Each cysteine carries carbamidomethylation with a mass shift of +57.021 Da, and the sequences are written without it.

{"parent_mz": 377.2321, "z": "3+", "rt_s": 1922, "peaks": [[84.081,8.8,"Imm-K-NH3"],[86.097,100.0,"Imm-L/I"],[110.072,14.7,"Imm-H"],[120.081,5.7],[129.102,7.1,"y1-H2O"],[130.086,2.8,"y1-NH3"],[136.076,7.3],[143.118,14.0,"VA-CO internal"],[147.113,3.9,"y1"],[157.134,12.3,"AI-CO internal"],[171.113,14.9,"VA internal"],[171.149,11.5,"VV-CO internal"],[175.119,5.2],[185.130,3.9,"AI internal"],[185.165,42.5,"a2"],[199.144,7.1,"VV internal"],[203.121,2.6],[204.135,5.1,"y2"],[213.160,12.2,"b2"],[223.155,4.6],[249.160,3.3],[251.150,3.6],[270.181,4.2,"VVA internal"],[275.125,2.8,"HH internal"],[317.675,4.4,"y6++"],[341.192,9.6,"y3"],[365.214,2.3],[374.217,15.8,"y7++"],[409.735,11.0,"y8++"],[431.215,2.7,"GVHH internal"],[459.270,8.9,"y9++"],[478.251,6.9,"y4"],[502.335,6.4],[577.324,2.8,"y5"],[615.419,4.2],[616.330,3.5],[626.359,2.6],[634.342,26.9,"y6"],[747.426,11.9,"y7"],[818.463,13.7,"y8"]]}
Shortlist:
1. IVVAIGVHHGK [0.99]
Modifications: none | Chemical formula: C52H88N16O12 | Calculated monoisotopic mass: 1128.6768 Da | Error: -2.0 ppm | Intensity explained: 88% | Cleavages seen: 9 of 10 | Protein match: Phosphopantetheine adenylyltransferase (coaD, A0A3G8M460) | Precursor neutral mass: 1128.674 Da

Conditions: The sample derives from Methylocystis hydrogenophila. The sample: strain: SC2; material: cells. For digestion, trypsin was used. The measurements were made on Q Exactive.